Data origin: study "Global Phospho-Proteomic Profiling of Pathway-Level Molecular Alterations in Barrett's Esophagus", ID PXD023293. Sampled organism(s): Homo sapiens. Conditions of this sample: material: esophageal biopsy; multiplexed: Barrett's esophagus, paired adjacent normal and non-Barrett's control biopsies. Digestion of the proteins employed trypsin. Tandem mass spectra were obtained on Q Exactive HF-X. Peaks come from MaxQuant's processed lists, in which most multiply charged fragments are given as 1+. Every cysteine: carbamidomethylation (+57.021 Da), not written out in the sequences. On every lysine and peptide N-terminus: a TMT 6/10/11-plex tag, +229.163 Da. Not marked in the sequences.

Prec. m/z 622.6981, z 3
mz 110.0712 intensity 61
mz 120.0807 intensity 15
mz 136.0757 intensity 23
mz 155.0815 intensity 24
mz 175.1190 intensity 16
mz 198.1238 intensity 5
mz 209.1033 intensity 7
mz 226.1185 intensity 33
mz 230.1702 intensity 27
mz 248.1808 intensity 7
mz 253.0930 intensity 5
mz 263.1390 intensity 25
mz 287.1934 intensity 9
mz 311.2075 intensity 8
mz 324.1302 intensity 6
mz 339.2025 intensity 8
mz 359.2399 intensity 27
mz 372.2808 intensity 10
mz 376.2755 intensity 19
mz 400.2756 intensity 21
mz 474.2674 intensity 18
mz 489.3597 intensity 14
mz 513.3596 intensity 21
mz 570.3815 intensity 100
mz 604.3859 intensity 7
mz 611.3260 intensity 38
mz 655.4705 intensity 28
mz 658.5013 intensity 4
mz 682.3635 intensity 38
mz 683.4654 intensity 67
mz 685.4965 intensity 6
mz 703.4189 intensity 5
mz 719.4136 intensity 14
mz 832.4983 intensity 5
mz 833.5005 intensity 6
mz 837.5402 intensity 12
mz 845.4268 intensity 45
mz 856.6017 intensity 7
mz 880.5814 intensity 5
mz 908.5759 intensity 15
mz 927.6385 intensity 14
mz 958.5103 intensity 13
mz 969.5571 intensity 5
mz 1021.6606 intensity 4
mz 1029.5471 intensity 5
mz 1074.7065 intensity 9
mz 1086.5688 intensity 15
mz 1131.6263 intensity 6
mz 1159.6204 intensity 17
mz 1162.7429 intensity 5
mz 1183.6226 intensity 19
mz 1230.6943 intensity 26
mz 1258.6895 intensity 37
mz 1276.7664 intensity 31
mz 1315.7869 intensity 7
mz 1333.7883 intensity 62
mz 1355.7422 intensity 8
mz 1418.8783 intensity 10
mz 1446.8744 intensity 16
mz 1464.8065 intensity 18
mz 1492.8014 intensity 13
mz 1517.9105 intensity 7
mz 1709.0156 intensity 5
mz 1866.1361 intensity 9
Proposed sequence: GLLGLPGALYAHDALR
Conf.: almost certain
Elemental formula: C83[13C]4H141N22[15N]O22 | Monoisotopic mass: 1865.0726 Da | Precursor error: -0.1 ppm | Bonds covered: 14 of 15 | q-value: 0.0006 | Taxon: Homo sapiens | Stretches of unproven order: A14-L15
Labelled peaks: {"110.0712": "imm. H", "136.0757": "imm. Y", "155.0815": "internal-PG", "175.1190": "y1", "209.1033": "internal-AH", "226.1185": "internal-PGA", "230.1702": "whole tag", "253.0930": "internal-HD", "287.1934": "b1", "324.1302": "internal-AHD", "339.2025": "internal-LPGA", "359.2399": "y3", "372.2808": "a2", "400.2756": "b2", "474.2674": "y4", "513.3596": "b3", "570.3815": "b4", "611.3260": "y5", "655.4705": "a5", "682.3635": "y6", "683.4654": "b5", "837.5402": "b7", "845.4268": "y7", "880.5814": "a8", "908.5759": "b8", "958.5103": "y8", "1021.6606": "b9", "1029.5471": "y9", "1086.5688": "y10", "1183.6226": "y11"}